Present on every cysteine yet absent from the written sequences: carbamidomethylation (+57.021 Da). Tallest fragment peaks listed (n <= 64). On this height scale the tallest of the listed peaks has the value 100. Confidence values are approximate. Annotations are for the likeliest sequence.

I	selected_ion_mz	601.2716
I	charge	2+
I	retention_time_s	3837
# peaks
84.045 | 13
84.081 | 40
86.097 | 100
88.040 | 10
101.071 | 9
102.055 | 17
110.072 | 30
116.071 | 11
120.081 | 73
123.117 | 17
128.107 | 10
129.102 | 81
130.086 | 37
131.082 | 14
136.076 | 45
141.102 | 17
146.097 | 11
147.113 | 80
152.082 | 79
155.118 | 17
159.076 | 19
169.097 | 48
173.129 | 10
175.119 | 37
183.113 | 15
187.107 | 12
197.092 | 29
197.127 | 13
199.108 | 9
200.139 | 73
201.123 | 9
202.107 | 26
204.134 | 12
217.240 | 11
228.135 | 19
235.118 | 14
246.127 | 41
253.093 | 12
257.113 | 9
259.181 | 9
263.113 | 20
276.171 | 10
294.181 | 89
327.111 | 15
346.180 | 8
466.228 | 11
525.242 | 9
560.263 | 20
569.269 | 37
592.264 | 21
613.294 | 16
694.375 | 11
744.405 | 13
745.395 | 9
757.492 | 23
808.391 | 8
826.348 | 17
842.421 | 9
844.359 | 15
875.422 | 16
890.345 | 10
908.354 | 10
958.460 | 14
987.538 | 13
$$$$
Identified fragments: y1 147.113, y2 294.181, y4 466.228, y5 613.294, y7 875.422, b2 327.111, b7 908.354, y1-H2O 129.102, y1-NH3 130.086, y2-H2O 276.171, y8-CH4SO 958.460, b2-CH4SO 263.113, b4-CH4SO 525.242, b7-CH4SO 844.359, b7-H2O 890.345, a1 152.082, precursor-CH4SO++ 569.269, precursor-H2O++ 592.264, immonium K-NH3 84.081, immonium D 88.040, immonium H 110.072, immonium F 120.081, immonium Y 136.076
Proposed peptides:
* (+42.01)-HM(+15.99)YVFGDFK (confidence 0.85)
* anything else (confidence 0.15)
Molecular formula: C57H76N12O15S; Precursor mass error: +1.1 ppm; Explained intensity: 49%; Protein match: Endoplasmic reticulum resident protein 44 (Erp44, Q9D1Q6); Position in protein: 328-336; Measured neutral mass: 1200.529 Da

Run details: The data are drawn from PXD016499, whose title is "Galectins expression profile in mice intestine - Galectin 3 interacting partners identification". The sample was prepared from Mus musculus. The sample: strain: C57BL/6; material: jejunum enterocytes. The enzyme used for digestion was trypsin. Fragmentation by HCD.